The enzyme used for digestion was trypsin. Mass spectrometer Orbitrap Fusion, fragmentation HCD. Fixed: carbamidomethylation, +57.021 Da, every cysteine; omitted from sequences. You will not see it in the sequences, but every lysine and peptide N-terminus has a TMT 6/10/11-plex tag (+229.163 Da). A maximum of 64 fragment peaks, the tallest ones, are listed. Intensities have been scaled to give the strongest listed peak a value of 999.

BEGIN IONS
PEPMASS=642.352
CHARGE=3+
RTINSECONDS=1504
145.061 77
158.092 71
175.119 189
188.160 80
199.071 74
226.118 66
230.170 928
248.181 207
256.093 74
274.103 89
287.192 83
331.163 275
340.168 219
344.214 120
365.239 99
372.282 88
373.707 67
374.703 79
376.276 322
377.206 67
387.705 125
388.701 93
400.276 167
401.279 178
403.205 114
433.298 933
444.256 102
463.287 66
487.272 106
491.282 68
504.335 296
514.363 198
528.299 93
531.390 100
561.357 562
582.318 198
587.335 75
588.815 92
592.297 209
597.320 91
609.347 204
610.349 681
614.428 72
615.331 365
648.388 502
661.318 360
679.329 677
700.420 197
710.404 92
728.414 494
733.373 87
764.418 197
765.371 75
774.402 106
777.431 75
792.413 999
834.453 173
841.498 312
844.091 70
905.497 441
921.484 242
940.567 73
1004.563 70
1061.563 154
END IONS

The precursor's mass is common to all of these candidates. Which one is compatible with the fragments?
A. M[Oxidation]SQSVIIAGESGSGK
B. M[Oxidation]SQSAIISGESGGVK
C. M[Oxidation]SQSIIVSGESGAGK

Answer: C
Ion matches (b and y): 7 for A, 4 for B and 14 for C.

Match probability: 99%
Assigned peaks: internal SG (145.061), whole tag (230.170), internal SGE-H2O (256.093), internal SGE (274.103), y1 (376.276), b1 (377.206), y2 (433.298), y3 (504.335), b3-CH4SO (528.299), y4 (561.357), b3 (592.297), b4-CH4SO (615.331), y5 (648.388), b4-H2O (661.318), b4 (679.329), b5-CH4SO (728.414), a5 (764.418), b5-H2O (774.402), y6 (777.431), b5 (792.413), y7 (834.453), b6-CH4SO (841.498), b6 (905.497), y8 (921.484), b7-CH4SO (940.567), b7 (1004.563)